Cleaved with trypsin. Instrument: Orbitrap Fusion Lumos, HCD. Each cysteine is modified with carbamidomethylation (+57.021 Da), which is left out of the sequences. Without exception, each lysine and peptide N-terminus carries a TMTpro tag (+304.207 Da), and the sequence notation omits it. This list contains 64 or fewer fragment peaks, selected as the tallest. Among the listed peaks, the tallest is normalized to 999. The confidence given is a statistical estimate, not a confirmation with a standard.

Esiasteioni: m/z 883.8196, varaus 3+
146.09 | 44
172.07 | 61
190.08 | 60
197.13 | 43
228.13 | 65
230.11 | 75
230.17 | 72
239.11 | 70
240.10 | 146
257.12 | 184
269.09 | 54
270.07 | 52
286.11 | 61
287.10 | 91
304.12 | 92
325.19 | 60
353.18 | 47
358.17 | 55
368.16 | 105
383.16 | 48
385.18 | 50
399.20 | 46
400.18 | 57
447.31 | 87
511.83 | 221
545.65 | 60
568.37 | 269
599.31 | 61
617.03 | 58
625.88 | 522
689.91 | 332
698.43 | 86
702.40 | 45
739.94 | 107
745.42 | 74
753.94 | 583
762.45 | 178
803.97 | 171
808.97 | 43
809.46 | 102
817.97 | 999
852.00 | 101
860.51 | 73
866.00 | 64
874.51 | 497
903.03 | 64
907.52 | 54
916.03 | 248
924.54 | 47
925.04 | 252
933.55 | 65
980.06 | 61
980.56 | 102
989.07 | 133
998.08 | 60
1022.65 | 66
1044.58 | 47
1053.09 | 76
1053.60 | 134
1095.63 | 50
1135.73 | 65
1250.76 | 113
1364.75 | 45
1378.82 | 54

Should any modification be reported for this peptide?
The answer is no.

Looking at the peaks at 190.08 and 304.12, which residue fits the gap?
The difference is 114.04, which corresponds to asparagine (N), residue mass 114.04.

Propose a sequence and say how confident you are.
GKVEIDQQQLTQQQLNGN
P(correct): 99%

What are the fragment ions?
y2 (190.08), y3 (304.12), b3 2+ (447.31), b4 (1022.65), b4 2+ (511.83), b5 (1135.73), b5 2+ (568.37), b6 (1250.76), b6 2+ (625.88), b7 (1378.82), b7 2+ (689.91), b8 2+ (753.94), b9 2+ (817.97), b10 2+ (874.51), b11 2+ (925.04), b12 2+ (989.07), b13 2+ (1053.09), y2-H2O (172.07), y3-H2O (286.11), y3-NH3 (287.10), y4-H2O (399.20), y4-NH3 (400.18), b8-NH3 2+ (745.42), b9-H2O 2+ (808.97), b9-NH3 2+ (809.46), b10-NH3 2+ (866.00), b11-H2O 2+ (916.03), b12-H2O 2+ (980.06), b12-NH3 2+ (980.56), b13-NH3 2+ (1044.58), LN internal (228.13), TQ internal (230.11), QQ internal (257.12), TQQ internal (358.17), QQQ internal (385.18), b13 2+ isotope (1053.60)